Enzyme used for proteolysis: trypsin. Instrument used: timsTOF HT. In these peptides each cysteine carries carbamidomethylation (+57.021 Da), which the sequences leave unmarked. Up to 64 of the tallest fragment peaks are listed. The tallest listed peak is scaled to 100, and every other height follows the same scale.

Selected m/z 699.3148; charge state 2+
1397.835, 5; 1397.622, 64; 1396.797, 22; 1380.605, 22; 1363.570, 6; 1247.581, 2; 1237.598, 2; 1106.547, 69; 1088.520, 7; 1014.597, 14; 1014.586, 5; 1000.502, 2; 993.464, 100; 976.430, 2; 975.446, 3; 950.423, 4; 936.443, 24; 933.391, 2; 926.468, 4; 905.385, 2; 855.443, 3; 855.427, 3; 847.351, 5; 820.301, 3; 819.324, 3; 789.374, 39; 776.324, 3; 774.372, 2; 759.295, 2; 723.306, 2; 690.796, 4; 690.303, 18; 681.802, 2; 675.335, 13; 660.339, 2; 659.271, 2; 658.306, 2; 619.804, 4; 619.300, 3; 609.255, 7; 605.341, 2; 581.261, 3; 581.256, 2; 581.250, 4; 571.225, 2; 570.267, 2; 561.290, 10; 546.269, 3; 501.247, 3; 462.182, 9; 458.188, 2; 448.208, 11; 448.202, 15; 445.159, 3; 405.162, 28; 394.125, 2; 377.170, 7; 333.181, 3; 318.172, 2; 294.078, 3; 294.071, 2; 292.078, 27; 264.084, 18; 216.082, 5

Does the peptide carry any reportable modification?
Yes: deamidation on N9.

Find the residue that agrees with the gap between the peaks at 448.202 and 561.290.
Spacing 113.088 -> leucine or isoleucine (L/I), residue mass 113.084.

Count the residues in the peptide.
It contains 12 residues.

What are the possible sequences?
1) CMLGFNNIN[Deamidated]DAK (confidence 98%)

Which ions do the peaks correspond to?
333.181 y3, 448.202 y4, 561.290 y5, 675.335 y6, 789.374 y7, 936.443 y8, 993.464 y9, 1106.547 y10, 1237.598 y11, 619.300 y11 2+, 292.078 b2, 405.162 b3, 462.182 b4, 609.255 b5, 723.306 b6, 950.423 b8, 658.306 y6-NH3, 975.446 y9-H2O, 976.430 y9-NH3, 1088.520 y10-H2O, 819.324 b7-H2O, 820.301 b7-NH3, 933.391 b8-NH3, 264.084 a2, 377.170 a3, 581.256 a5, 690.303 parent-H2O 2+, 690.796 parent-NH3 2+, 1397.622 parent, 458.188 internal-NIN[Deamidated]D, 619.804 y11 2+ iso1

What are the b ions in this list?
b2, b3, b4, b5, b6 and b8.

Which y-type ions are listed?
y3, y4, y5, y6, y7, y8, y9, y10 and y11.